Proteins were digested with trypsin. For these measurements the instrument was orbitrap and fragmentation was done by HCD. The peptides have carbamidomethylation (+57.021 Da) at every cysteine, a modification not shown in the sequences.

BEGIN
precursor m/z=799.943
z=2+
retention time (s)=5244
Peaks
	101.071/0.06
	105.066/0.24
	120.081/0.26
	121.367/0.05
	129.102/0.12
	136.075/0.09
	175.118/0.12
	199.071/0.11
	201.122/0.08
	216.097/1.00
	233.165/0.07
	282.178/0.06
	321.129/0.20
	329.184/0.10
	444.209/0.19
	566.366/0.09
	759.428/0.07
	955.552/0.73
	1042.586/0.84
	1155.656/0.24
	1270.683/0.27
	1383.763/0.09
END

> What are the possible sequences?
SQLDISPVSAELALR - confident, 99%

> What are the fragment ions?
{"imm. Q": 101.071, "y1": 175.118, "b2-17": 199.071, "int(IS)": 201.122, "b2": 216.097, "b3": 329.184, "b4": 444.209, "y7": 759.428, "y9": 955.552, "y10": 1042.586, "y11": 1155.656, "y12": 1270.683, "y13": 1383.763}

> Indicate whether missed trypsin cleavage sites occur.
None were missed.

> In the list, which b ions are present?
b2, b3 and b4.